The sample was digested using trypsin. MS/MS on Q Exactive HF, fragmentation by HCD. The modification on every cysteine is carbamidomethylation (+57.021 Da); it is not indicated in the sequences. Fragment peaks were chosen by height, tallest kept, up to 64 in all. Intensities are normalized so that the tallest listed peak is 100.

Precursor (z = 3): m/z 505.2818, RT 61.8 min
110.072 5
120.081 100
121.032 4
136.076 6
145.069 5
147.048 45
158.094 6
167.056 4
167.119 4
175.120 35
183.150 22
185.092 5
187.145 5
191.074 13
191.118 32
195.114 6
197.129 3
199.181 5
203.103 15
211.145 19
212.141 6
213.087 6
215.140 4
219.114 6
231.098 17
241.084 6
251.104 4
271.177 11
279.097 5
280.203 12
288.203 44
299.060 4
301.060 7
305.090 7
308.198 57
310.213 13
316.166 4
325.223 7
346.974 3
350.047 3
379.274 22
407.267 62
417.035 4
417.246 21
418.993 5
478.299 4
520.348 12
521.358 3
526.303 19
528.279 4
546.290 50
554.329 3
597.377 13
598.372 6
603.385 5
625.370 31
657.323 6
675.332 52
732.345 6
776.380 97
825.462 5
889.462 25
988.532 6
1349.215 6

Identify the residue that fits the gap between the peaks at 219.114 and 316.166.
Observed 97.052, residue mass 97.053, matched to proline (P).

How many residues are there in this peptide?
13 residues.

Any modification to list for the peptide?
The answer is no.

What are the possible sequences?
FAPPLVITEEELR
Confidence: 0.99

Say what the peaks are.
120.081 imm(F)
158.094 y1-NH3
167.119 int. PP-CO
175.120 y1
183.150 int. PL-CO
187.145 int. IT-CO
191.118 a2
195.114 int. PP
197.129 int. IT-H2O
203.103 int. TE-CO
211.145 int. PL
213.087 int. TE-H2O
215.140 int. IT
219.114 b2
231.098 int. TE
271.177 y2-NH3
288.203 y2
308.198 int. PPL
310.213 int. PLV
316.166 b3
407.267 int. PPLV
417.246 y3
520.348 int. PPLVI
526.303 b5
528.279 y4-H2O
546.290 y4
597.377 a6
625.370 b6
657.323 y5-H2O
675.332 y5
776.380 y6
889.462 y7
988.532 y8

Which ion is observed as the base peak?
At m/z 120.081: imm(F), corresponding to the immonium ion of phenylalanine.